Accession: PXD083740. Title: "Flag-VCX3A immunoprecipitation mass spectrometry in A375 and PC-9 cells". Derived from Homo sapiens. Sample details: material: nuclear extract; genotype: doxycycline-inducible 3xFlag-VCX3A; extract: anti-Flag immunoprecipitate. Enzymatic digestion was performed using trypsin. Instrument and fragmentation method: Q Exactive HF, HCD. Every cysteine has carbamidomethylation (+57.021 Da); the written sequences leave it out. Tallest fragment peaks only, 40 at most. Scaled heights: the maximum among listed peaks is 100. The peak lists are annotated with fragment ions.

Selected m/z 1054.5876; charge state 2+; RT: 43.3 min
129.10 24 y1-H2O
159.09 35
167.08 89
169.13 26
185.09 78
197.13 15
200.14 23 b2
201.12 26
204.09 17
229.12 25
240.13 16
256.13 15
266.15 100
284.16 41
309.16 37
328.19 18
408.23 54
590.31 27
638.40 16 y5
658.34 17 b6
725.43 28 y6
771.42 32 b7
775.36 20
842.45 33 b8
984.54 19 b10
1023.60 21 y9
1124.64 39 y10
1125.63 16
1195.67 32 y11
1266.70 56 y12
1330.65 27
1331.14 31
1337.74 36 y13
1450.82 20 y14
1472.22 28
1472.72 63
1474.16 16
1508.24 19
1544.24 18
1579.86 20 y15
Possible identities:
#1 AKVTEELAAATAQVSHLQLK | 99%
Backbone bonds with an ion: 10 of 19; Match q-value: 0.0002; From protein: FK506-binding protein 15 (FKBP15, Q5T1M5); Residues: 639-658; Observed mass: 2107.161 Da; Order taken from the database: A1-K2, V3-E5, A12-V14, H16-K20